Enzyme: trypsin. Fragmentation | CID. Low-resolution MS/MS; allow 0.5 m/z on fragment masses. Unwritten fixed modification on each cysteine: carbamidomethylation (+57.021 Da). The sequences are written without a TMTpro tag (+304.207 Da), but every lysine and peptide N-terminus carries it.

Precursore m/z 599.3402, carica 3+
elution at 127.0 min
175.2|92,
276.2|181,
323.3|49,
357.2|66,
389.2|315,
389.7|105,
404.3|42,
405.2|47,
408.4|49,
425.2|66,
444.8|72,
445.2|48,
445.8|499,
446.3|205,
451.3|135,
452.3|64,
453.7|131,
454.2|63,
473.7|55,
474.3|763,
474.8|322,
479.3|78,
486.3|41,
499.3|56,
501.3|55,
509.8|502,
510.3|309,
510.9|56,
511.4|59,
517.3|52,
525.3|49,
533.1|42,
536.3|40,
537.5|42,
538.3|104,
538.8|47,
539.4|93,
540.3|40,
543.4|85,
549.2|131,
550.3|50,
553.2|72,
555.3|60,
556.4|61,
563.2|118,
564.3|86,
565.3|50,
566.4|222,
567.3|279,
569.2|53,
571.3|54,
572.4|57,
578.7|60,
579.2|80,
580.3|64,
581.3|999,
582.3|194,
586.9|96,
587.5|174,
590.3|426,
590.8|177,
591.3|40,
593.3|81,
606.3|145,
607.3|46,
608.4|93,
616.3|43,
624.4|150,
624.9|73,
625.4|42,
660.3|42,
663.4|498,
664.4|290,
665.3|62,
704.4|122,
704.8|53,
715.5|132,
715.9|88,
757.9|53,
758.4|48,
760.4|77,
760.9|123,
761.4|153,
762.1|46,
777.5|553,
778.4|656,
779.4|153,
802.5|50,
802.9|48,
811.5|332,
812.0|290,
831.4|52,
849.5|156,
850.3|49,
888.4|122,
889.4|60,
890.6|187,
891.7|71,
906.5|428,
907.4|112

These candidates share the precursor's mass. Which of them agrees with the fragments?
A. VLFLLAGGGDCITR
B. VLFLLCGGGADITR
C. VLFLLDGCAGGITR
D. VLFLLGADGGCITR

Answer: D (VLFLLGADGGCITR). b and y ions matched in the spectrum: 15 for A, 12 for B, 13 for C and 19 for D.

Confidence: secure, 99%
Peak assignments:
175.2	y1+
276.2	y2+
389.2	y3+
389.7	y7++
404.3	b1+
425.2	y8++
453.7	y9++
499.3	b2-H2O+
509.8	b7++
517.3	b2+
549.2	y4+
550.3	y4+ M+1
586.9	b9-H2O++
606.3	y5+
607.3	y5+ M+1
624.4	b10++
663.4	y6+
704.4	b11++
760.9	b12++
777.5	b4+
778.4	y7+
779.4	y7+ M+1
811.5	b13++
849.5	y8+
850.3	y8+ M+1
888.4	y9-H2O+
890.6	b5+
891.7	b5+ M+1
906.5	y9+
907.4	y9+ M+1